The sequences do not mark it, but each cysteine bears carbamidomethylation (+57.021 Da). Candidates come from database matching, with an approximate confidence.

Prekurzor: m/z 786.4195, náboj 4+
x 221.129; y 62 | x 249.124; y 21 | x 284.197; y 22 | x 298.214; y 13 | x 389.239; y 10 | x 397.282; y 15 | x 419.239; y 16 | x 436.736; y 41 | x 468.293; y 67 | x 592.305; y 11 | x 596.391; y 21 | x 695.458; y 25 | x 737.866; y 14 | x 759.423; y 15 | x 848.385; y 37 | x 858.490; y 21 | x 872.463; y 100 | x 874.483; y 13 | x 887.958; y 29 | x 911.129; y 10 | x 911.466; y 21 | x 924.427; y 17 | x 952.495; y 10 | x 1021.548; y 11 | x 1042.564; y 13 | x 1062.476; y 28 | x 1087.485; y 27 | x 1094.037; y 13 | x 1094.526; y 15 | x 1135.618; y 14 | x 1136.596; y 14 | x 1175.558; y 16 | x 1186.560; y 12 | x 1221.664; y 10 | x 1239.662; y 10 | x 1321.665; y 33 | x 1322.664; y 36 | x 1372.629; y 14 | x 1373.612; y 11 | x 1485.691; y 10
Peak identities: 468.293 [y(4)], 596.391 [y(5)], 695.458 [y(6)], 887.958 [y(15)²⁺], 592.305 [y(15)³⁺], 911.129 [y(23)³⁺], 298.214 [b(3)], 1239.662 [b(11)], 1094.037 [b(19)²⁺], 1021.548 [b(9)-H2O], 1221.664 [b(11)-H2O], 911.466 [y(23)³⁺ M+1]
Likeliest peptide: IAILHENFTTVKPEDAYEDFIVKPPVR via the M+1 peak
Estimated confidence: likely
Neutral mass: 3141.649 Da (M+1 peak)

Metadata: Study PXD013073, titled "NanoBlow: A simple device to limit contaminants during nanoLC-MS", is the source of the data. The sample comes from Mus musculus. The sample: material: brain tryptic digest; dose: 100 ng peptide injected. Cleavage enzyme: trypsin. The instrument was Q Exactive, and the fragmentation method was HCD.